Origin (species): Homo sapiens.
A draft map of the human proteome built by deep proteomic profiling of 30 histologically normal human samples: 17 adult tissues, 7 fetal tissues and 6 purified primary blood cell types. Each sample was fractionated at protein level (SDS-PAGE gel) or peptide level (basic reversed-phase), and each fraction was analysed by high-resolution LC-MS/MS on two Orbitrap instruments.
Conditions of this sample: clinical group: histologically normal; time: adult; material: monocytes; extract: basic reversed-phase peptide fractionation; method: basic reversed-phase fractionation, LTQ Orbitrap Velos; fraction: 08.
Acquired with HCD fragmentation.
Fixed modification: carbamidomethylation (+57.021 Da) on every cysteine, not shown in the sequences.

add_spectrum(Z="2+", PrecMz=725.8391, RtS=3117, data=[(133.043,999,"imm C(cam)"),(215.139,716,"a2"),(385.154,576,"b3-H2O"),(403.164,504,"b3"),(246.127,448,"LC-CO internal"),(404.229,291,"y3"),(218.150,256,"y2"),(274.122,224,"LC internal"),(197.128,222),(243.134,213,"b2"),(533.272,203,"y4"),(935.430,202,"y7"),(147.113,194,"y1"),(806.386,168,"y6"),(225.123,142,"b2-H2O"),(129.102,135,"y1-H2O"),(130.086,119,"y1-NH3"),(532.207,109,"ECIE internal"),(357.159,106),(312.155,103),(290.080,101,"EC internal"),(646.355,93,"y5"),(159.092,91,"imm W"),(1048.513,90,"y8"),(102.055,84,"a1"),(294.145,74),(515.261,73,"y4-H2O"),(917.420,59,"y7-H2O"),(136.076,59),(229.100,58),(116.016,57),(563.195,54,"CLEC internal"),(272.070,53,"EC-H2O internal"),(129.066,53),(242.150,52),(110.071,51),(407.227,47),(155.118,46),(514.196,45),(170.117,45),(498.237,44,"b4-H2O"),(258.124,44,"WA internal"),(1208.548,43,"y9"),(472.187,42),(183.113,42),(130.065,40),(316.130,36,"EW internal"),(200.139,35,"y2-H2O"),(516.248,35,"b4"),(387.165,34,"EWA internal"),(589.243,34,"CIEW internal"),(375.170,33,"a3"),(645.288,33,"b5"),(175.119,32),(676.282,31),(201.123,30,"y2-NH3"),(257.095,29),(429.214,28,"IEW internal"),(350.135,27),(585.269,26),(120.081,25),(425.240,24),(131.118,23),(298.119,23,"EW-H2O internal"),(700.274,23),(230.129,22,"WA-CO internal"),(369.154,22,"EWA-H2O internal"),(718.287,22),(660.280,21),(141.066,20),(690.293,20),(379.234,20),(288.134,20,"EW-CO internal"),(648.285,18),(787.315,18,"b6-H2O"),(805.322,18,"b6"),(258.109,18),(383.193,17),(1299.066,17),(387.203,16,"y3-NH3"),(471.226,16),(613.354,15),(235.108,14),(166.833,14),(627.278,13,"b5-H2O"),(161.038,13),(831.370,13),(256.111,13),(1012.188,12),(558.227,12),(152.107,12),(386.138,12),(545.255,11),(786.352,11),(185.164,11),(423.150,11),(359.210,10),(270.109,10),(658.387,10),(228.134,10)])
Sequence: ELCLECIEWAK (confident, 99%)
Modified residues: only the fixed ones | Theoretical neutral mass: 1449.6632 Da | Precursor mass error: +0.3 ppm | Intensity explained: 79% | Cleavages seen: 9 of 10 | Organism: Homo sapiens | Order not shown by the fragments: E1-L2